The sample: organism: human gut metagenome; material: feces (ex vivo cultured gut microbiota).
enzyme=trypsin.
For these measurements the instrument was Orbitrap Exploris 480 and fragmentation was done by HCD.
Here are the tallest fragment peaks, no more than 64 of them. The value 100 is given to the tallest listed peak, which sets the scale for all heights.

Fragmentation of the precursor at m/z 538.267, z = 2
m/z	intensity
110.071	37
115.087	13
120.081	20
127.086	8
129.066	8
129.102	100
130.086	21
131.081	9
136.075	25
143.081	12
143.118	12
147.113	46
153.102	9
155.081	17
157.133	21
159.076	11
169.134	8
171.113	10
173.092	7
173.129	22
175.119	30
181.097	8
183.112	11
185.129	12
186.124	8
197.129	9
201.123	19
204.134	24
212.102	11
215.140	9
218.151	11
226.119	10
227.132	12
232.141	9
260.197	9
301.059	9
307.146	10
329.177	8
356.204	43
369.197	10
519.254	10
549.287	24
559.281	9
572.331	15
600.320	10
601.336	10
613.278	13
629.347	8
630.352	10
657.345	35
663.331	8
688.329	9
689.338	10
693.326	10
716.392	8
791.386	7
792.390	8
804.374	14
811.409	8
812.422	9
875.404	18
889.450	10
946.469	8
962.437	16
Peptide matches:
* ISAN[+0.9840]GDEAIGK | near certain
Elemental formula: C44H74N12O19; Theoretical neutral mass: 1074.5193 Da; Bonds covered: 6 of 10; Stretches of unproven order: G5-I9
Peak labels:
147.113: y1+
204.134: y2+
689.338: y7+
804.374: y8+
875.404: y9+
962.437: y10+
201.123: b2+
129.102: y1-H2O+
130.086: y1-NH3+
186.124: y2-H2O+
183.112: b2-H2O+
173.129: a2+